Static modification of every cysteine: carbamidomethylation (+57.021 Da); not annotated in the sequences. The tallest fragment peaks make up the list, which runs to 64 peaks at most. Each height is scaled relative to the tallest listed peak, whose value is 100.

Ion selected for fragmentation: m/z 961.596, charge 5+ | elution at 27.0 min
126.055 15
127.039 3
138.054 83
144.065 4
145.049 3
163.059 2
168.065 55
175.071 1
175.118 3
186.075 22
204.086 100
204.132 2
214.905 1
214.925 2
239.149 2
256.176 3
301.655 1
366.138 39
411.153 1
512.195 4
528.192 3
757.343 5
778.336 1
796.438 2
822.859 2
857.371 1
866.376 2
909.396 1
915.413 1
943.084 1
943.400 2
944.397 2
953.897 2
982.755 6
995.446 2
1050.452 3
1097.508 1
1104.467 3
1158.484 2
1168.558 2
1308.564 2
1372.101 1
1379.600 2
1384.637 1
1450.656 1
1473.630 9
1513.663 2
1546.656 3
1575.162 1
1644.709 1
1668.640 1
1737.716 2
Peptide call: unassigned
Precursor neutral mass: 4802.944 Da

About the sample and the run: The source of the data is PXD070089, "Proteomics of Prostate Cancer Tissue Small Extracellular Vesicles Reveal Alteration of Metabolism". Organism(s): Mus musculus. Conditions of this sample: material: prostate tissue small extracellular vesicles; extract: ultracentrifugation with iodixanol density cushion. Digestion of the proteins employed trypsin. The fragmentation method was HCD, and the measurements were made on Q Exactive HF.